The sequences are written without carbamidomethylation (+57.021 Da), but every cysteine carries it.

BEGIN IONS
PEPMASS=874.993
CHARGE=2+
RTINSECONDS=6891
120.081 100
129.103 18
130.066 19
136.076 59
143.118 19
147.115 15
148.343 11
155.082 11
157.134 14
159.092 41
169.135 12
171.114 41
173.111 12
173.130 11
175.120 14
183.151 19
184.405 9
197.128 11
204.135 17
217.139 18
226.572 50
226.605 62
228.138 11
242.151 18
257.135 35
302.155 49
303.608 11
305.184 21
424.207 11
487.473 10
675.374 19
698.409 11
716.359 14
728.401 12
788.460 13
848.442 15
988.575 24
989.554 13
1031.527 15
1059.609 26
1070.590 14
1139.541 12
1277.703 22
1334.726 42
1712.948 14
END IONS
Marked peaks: y1 at 147.115; y2 at 204.135; y3 at 305.184; y7 at 675.374; y8 at 788.460; y10 at 988.575; y11 at 1059.609; y13 at 1277.703; y14 at 1334.726; b2 at 171.114; b3 at 302.155; b9 at 848.442; y1-H2O at 129.103; a2 at 143.118; immonium F at 120.081
Candidate: VAMIGFAASLLGEALTGK, 0.99
Modified residues: none
Molecular formula: C79H133N19O23S
Theoretical neutral mass: 1747.9542 Da
Matched intensity: 43%
Bond coverage: 12 of 17
Precursor neutral mass: 1747.971 Da
Order not fixed by the main ion series: V1-A2, F6-A7, G12-L15

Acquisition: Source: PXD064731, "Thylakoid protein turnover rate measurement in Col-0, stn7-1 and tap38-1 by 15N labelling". Source organism: Arabidopsis thaliana. Conditions of this sample: strain: Col-0; genotype: wild type; treatment: 15N metabolic labelling. The digest was prepared with trypsin. These are HCD spectra acquired on Orbitrap Exploris 240.